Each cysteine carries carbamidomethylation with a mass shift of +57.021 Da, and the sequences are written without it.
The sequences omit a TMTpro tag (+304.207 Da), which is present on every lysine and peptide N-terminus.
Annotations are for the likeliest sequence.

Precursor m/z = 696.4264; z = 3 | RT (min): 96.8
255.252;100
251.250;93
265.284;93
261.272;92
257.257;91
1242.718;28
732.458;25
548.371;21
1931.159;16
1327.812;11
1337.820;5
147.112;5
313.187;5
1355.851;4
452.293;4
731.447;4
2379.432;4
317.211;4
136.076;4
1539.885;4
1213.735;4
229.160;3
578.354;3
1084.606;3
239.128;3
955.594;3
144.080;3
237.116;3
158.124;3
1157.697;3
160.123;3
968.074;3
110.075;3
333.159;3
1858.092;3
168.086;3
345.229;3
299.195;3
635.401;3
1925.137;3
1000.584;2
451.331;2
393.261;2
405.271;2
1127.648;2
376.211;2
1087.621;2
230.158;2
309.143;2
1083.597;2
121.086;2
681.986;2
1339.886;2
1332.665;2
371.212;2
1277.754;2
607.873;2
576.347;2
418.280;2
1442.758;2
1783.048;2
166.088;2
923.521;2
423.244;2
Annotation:
548.371 → y2
635.401 → y3
732.458 → y4
578.354 → b5 2+
1242.718 → b6
1539.885 → b9
1337.820 → b7-H2O
Putative IDs:
1. FKAEASLPSPK [90%]
Theoretical neutral mass: 2086.2608 Da | Intensity explained: 12%

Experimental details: The sample was obtained from Cricetulus griseus. The sample: run type: fraction series; strain: CHO-K1 GS; material: cells; extract: tryptic peptides, high pH reversed-phase fraction; fraction: fraction 4. The protease used was trypsin. Spectra from timsTOF Pro.